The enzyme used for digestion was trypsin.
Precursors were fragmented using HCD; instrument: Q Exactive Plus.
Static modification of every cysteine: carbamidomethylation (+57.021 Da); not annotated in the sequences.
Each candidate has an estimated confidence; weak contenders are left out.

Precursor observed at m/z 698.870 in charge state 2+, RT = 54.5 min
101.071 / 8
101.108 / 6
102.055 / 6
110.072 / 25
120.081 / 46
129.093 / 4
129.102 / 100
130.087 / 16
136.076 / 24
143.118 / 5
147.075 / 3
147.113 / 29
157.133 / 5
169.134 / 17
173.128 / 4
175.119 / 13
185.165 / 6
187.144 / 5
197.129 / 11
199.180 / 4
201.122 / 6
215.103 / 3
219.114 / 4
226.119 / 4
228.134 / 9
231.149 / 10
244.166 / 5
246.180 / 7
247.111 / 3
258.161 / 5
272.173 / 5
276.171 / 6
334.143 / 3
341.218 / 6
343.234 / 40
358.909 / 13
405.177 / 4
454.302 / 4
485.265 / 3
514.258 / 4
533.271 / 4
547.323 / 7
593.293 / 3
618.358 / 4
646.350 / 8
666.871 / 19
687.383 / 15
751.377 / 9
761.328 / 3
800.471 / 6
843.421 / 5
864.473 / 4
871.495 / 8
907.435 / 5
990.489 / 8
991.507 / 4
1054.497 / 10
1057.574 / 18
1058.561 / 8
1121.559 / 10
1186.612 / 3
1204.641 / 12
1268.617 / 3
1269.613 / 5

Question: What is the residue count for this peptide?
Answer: 13 residues long.

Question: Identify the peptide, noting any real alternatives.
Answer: KFGEAIGM[Oxidation]GFPVK
Confidence: confident, 99%

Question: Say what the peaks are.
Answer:
- y1-H2O, 129.102
- immonium F, 120.081
- y3, 343.234
- y1, 147.113
- p-CH4SO²⁺, 666.871
- y1-NH3, 130.087
- y7-CH4SO, 687.383
- y12-CH4SO, 1204.641
- b10, 1054.497
- y11, 1121.559
- y7, 751.377
- b6, 646.350
- y2, 246.180
- y5, 547.323
- b2, 276.171
- immonium E, 102.055
- a1, 101.108
- b9, 907.435
- y12+i, 1269.613
- b2-H2O, 258.161
- internal-FGEA, 405.177
- a6, 618.358
- y8, 864.473
- b5, 533.271
- y12, 1268.617

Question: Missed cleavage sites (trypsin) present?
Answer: Missed cleavage count: 1; located after K1.

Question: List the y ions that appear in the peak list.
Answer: y1, y2, y3, y5, y7, y8, y11 and y12.